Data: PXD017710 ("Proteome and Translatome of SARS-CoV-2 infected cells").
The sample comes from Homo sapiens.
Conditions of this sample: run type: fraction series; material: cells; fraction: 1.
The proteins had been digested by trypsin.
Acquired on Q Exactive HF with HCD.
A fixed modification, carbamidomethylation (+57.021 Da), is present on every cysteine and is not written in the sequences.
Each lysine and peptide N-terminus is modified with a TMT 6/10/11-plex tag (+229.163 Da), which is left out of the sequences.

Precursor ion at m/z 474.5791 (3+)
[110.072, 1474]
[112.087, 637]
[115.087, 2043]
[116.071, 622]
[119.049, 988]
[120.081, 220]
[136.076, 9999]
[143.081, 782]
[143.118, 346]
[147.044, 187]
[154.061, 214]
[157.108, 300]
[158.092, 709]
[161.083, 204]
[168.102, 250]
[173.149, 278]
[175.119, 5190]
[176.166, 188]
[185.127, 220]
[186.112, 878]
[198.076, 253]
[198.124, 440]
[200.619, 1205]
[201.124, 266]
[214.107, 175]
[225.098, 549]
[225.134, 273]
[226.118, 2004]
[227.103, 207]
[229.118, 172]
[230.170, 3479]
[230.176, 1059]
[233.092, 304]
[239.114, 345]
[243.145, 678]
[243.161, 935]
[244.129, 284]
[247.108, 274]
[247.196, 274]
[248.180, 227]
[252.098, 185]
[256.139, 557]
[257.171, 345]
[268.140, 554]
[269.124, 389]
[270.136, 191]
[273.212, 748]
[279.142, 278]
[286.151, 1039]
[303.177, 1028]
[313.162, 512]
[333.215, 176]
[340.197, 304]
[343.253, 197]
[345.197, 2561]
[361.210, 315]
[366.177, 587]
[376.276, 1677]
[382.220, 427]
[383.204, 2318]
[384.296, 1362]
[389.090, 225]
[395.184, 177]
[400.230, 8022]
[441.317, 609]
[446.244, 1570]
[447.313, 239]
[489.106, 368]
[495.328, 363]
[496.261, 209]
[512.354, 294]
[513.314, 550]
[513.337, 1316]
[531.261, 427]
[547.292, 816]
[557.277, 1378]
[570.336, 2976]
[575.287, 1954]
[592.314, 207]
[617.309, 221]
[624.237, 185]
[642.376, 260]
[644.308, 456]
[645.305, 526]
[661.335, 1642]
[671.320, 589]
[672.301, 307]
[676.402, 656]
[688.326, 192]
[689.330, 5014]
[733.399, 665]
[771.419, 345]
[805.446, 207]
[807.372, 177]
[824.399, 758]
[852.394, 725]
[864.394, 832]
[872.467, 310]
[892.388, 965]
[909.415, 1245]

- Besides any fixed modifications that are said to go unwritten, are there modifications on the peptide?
  No modification to report.

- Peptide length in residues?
  It contains 10 residues.

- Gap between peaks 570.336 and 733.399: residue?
  Delta = 163.063; match: tyrosine (Y) (residue mass 163.063).

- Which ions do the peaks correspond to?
  y1 +R at 175.119, y2 +Q at 303.177, y3 +P at 400.230, y3^2+ at 200.619, y4 +I at 513.314, y5 +G at 570.336, y6 +Y at 733.399, b1 +D at 345.197, b3 +ET at 575.287, b4 +N at 689.330, b5 +Y at 852.394, b6 +G at 909.415, y1-H2O at 157.108, y1-NH3 at 158.092, y2-NH3 at 286.151, y3-H2O at 382.220, y3-NH3 at 383.204, b3-H2O at 557.277, b4-H2O at 671.320, b4-NH3 at 672.301, b6-NH3 at 892.388, a2 at 446.244, a3 at 547.292, a4 at 661.335, a5 at 824.399, internal PQ-CO at 198.124, internal PQ at 226.118, Imm-R-NH3 at 112.087, Imm-Y at 136.076, intact tag at 230.170

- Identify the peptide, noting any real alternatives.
  DETNYGIPQR
Posterior probability: 99%

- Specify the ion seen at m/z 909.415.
  The ion at m/z 909.415 is b6, corresponding to the first 6 residues (DETNYG), charge 1+.

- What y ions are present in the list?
  y1, y2, y3, y4, y5 and y6.